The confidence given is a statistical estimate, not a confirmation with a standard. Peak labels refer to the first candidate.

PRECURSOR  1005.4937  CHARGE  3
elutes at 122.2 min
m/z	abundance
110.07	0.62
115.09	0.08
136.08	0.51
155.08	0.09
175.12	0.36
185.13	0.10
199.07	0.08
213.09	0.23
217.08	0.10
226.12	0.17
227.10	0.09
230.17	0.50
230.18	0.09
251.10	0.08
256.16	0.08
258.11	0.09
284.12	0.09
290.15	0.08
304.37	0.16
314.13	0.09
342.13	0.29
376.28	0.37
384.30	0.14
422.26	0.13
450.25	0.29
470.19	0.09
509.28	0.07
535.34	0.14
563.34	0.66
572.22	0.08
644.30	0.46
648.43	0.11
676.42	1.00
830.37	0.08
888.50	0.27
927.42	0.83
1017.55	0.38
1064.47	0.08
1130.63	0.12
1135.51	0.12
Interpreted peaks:
* 175.12 = y1 +R
* 290.15 = y2 +D
* 644.30 = y5 +PQE
* 830.37 = y7 +GE
* 927.42 = y8 +P
* 1064.47 = y9 +H
* 1135.51 = y10 +A
* 450.25 = b2 +(+229.16)-GY
* 563.34 = b3 +L
* 676.42 = b4 +L
* 888.50 = b6 +PD
* 1017.55 = b7 +E
* 1130.63 = b8 +I
* 422.26 = a2
* 535.34 = a3
* 648.43 = a4
* 155.08 = PG internal
* 199.07 = SE-H2O internal
* 213.09 = PD internal
* 217.08 = SE internal
* 226.12 = PQ internal
* 227.10 = EP internal
* 251.10 = YS internal
* 258.11 = QE internal
* 284.12 = PGE internal
* 342.13 = PDE internal
* 470.19 = PQED internal
* 110.07 = immonium H
* 136.08 = immonium Y
* 230.17 = intact tag
Leading candidate: (+229.16)-GYLLPDEIYSELQEAHPGEPQEDR
Probability: 99%
Could also be: none
Modifications: a TMT 6/10/11-plex tag on the N-terminus
Molecular formula: C130[13C]4H201N32[15N]O46
Theoretical neutral mass: 3013.4508 Da
Mass error: +2.8 ppm
Bonds covered: 13 of 23
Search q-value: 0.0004
Protein: Chloride intracellular channel protein 5 (CLIC5, Q9NZA1)
Location: 80-103
Organism: Homo sapiens
Neutral mass: 3013.459 Da

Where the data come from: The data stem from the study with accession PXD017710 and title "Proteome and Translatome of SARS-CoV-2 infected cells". Sample organism: Homo sapiens. The proteins had been digested by trypsin. Peptides were fragmented with HCD and the spectra were recorded on Q Exactive HF.